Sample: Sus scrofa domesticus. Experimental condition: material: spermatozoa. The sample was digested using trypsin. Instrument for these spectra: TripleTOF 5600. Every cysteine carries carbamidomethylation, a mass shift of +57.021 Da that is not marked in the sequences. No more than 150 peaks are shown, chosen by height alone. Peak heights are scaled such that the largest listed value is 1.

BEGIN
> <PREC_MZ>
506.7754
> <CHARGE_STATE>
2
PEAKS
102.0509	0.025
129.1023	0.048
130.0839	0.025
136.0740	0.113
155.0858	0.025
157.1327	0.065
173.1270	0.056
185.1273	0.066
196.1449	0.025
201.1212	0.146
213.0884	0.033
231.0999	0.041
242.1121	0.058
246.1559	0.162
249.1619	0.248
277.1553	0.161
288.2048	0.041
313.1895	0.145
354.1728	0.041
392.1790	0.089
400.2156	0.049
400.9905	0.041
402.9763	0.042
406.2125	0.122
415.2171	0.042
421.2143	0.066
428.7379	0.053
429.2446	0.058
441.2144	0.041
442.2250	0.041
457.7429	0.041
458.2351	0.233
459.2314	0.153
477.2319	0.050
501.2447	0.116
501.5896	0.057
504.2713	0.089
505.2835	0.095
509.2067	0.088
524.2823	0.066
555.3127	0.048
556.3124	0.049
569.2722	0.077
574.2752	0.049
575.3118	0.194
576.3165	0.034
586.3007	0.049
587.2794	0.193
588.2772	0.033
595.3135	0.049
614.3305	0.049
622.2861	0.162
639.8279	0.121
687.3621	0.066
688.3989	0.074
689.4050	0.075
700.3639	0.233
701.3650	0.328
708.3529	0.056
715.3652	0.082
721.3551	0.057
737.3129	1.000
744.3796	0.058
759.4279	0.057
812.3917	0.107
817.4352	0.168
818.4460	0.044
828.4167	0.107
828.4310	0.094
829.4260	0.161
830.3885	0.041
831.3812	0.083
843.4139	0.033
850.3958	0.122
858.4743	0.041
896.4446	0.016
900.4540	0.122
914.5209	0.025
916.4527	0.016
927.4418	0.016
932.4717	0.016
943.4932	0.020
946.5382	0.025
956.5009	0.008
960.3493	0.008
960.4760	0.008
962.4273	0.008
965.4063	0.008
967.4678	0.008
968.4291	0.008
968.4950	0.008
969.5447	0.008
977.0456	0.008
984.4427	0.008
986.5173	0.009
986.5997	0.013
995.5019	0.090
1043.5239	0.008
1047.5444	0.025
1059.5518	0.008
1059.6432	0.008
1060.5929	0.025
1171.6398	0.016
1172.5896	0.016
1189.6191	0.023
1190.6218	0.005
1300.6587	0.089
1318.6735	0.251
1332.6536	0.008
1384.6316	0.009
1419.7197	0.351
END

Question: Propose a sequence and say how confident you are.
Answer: ALQLEPDAR
Match confidence: 99%

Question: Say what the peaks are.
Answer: 700.3639 -> y6; 458.2351 -> y4; 587.2794 -> y5; 246.1559 -> y2; 313.1895 -> b3; 828.4167 -> y7; 569.2722 -> y5-H2O; 185.1273 -> b2; 157.1327 -> a2; 555.3127 -> b5; 441.2144 -> y4-NH3; 588.2772 -> y5 13C